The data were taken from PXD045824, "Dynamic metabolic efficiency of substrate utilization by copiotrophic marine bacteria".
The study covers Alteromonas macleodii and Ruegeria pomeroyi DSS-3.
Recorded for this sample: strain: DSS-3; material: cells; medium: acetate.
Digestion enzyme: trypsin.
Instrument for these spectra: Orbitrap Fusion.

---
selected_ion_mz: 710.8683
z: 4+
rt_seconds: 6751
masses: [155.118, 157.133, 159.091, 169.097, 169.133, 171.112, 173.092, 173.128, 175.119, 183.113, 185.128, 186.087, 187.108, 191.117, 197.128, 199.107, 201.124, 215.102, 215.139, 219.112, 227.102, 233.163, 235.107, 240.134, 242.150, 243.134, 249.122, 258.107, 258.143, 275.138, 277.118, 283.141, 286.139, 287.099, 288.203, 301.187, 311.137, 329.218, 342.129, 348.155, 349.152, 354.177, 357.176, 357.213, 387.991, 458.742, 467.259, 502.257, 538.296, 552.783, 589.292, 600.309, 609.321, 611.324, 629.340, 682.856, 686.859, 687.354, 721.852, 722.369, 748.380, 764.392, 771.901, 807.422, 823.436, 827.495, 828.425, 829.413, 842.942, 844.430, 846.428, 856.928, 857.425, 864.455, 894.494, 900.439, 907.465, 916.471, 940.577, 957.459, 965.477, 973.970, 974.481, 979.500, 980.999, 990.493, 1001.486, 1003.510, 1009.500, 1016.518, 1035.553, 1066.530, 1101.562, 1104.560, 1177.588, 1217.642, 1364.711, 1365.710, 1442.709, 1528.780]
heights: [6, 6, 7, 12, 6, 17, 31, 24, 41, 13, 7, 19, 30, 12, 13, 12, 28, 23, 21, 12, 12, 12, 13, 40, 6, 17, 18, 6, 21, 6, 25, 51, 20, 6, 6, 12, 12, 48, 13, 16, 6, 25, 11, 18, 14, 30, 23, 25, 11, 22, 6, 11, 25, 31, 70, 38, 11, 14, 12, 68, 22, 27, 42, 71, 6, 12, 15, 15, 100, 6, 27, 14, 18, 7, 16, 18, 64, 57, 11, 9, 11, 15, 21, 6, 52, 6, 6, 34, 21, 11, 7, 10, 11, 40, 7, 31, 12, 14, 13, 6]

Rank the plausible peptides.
{"LSGVPGQALAFSGQYFLTSPAHGHLER": "99%"}

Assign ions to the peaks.
y8 916.47, internal PGQ 283.14, a4 329.22, y1 175.12, b3-H2O 240.13, y10 1104.56, y12++ 682.86, y9 1003.51, y11 1217.64, y5 611.32, y8++ 458.74, b2 201.12, y13++ 764.39, b25+++ 846.43, internal PGQA 354.18, y11++ 609.32, y9++ 502.26, a2 173.13, internal PGQAL 467.26, y6 748.38, y10++ 552.78, b3 258.14, y18++ 1009.50, internal TSP 286.14, b4 357.21, y16++ 900.44, y15++ 13C 857.43, b10 894.49, y17++ 973.97, y14++ 828.43, y12 13C 1365.71, y15++ 856.93, b2-H2O 183.11, y12 1364.71, y11-H2O++ 600.31, internal TSPA 357.18, y17-NH3++ 965.48, internal PGQALA 538.30, y20++ 1101.56, internal GQY 349.15